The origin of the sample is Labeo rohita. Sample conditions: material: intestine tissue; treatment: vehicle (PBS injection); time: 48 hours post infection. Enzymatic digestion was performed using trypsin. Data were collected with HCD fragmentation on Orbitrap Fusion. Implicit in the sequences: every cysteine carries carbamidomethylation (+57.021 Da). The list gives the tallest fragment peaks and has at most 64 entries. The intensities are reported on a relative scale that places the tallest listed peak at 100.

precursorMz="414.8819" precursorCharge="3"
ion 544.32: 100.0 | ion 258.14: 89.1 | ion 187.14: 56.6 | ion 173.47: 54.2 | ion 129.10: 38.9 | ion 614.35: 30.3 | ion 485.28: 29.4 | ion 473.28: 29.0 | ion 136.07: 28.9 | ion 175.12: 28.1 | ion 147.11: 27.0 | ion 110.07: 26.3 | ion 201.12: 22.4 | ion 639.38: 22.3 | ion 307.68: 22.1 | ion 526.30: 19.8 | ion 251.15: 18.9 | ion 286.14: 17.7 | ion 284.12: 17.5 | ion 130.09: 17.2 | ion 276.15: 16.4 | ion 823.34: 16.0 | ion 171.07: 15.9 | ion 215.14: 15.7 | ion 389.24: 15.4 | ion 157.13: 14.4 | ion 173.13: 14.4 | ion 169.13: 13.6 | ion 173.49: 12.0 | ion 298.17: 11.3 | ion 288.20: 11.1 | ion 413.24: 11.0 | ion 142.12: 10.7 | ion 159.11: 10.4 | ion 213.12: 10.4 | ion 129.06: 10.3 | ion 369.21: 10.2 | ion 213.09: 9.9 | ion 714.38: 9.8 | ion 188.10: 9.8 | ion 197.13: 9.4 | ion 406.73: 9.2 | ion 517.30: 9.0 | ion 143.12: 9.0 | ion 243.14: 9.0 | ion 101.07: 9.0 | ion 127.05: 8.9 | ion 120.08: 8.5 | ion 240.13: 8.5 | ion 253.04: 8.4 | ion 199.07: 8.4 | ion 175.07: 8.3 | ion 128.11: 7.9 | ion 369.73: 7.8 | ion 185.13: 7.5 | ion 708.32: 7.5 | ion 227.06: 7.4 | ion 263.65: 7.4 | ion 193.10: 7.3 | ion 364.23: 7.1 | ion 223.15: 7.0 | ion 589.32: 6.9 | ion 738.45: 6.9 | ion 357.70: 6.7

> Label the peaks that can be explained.
y2-H2O at 258.14; y1-H2O at 129.10; y1 at 147.11; imm H at 110.07; y5 at 639.38; y4 at 526.30; y1-NH3 at 130.09; y2 at 276.15; y3 at 389.24; y7²⁺ at 413.24; a2 at 188.10; b2-NH3 at 199.07; y6²⁺ at 369.73; y4²⁺ at 263.65; internal-LHI at 364.23; y6 at 738.45

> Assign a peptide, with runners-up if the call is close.
NTDSSVLHIEK [0.99]

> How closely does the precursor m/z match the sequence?
Referenced to the computed m/z of 414.8823, the error is -1.1 ppm.